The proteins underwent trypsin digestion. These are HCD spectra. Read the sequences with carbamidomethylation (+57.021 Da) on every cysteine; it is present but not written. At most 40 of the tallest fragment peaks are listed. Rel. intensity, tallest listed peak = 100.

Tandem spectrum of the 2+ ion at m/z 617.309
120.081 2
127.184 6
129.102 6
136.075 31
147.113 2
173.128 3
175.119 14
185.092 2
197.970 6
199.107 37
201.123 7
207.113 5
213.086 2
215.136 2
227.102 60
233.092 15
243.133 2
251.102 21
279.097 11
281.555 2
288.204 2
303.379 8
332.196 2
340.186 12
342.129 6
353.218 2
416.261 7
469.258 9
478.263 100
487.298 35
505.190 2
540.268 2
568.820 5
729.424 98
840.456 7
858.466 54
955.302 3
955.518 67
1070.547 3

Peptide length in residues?
It has 10 residues.

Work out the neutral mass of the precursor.
1232.603 Da, which is the difference m/z − 1.00728 multiplied by 2.

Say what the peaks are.
y1+ 175.119, y2+ 288.204, y3+ 416.261, y4+ 487.298, y6+ 729.424, y7+ 858.466, y8+ 955.518, y8++ 478.263, y9+ 1070.547, b2+ 279.097, b4+ 505.190, y7-H2O+ 840.456, y8-H2O++ 469.258, a2+ 251.102, internal DP-CO 185.092, internal PE-CO 199.107, internal DP 213.086, internal EL-CO 215.136, internal PE 227.102, internal EL 243.133, internal PEL 340.186, internal DPE 342.129, internal PELEA 540.268, immonium Y 136.075

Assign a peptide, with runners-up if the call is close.
- YDPELEAQIR	almost certain

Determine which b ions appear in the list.
b2 and b4.

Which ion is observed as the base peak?
The peak at m/z 478.263 comes from y8++, that is, the last 8 residues (PELEAQIR), charge 2+.

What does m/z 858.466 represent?
m/z 858.466 represents y7+, namely the last 7 residues (ELEAQIR), charge 1+.

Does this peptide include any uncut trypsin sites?
The peptide contains none.